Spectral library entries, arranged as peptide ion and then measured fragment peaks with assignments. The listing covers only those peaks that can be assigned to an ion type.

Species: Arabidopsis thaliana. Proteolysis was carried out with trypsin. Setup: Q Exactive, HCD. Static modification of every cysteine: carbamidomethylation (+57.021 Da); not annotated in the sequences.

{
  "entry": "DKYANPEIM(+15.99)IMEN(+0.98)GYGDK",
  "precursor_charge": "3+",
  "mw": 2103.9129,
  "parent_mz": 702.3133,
  "mzs": [226.119,227.103,233.132,235.108,244.130,261.090,261.127,262.140,319.161,340.186,341.146,349.151,401.176,409.688,457.682,466.230,478.230,482.224,487.222,530.743,531.234,539.246,539.747,575.246,587.741,592.273,596.288,600.306,644.281,654.273,680.978,689.326,725.335,757.330,765.304,783.316,801.346,818.369,913.443,914.353,931.453,1014.489,1027.441,1078.488,1110.475,1174.474,1191.573,1287.562],
  "intensities": [147,197,114,47,74,79,160,59,188,77,47,55,51,229,127,166,190,91,238,48,163,398,502,325,68,480,146,77,87,708,154,47,62,347,243,959,78,632,48,999,430,72,738,420,87,345,215,129],
  "annotation": ["b(2)-H2O","b(2)-NH3","internal IM(+15.99)-CO","internal YA","b(2)","internal ME","internal IM(+15.99)","y(2)","y(3)","internal PEI","internal NPE","internal YAN","b(7)-NH3++","b(7)++","y(8)++","b(8)++","b(4)","y(4)","internal PEIM(+15.99)","b(9)-H2O++","b(9)-NH3++","y(5)","b(9)++","b(5)-NH3","y(10)++","b(5)","b(10)++","internal PEIM(+15.99)I","y(11)++","y(6)","prec-CH4SO+++","b(6)","y(13)-CH4SO++","y(13)++","y(7)-H2O","y(7)","b(7)-NH3","b(7)","b(8)-H2O","y(8)","b(8)","b(9)-CH4SO","y(9)","b(9)","y(10)-CH4SO","y(10)","b(10)","y(11)"]
}
ID confidence: secure

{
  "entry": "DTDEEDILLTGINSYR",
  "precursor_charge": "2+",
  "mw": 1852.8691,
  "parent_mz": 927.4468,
  "mzs": [175.119,217.082,245.077,314.098,332.110,374.119,425.215,461.152,539.258,590.195,687.211,705.219,709.363,790.310,810.412,818.306,923.494,931.392,1036.581,1044.470,1145.527,1149.667,1264.692,1393.730],
  "intensities": [245,70,92,83,83,98,88,149,150,157,115,330,602,69,891,354,874,241,999,201,143,163,242,153],
  "annotation": ["y(1)","b(2)","internal DE","b(3)-H2O","b(3)","internal DEE","y(3)","b(4)","y(4)","b(5)","b(6)-H2O","b(6)","y(6)","a(7)","y(7)","b(7)","y(8)","b(8)","y(9)","b(9)","b(10)","y(10)","y(11)","y(12)"]
}
ID confidence: secure

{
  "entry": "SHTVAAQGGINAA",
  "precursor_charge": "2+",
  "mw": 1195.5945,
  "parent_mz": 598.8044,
  "mzs": [158.093,161.092,171.113,186.088,225.099,228.135,275.137,326.145,405.198,425.217,461.741,496.253,509.755,518.761,545.276,554.281,567.291,589.800,695.346,752.371,791.386,809.389,922.476,1036.520],
  "intensities": [222,450,147,540,349,268,278,146,148,154,362,385,154,371,458,607,392,201,215,308,171,999,714,222],
  "annotation": ["internal QG-CO","y(2)","internal VA","internal QG","b(2)","internal IN","y(3)","b(3)","b(9)++","b(4)","b(10)++","b(5)","b(11)-H2O++","b(11)++","b(12)-H2O++","b(12)++","b(6)","prec-H2O++","b(7)","b(8)","b(9)-H2O","b(9)","b(10)","b(11)"]
}
ID confidence: secure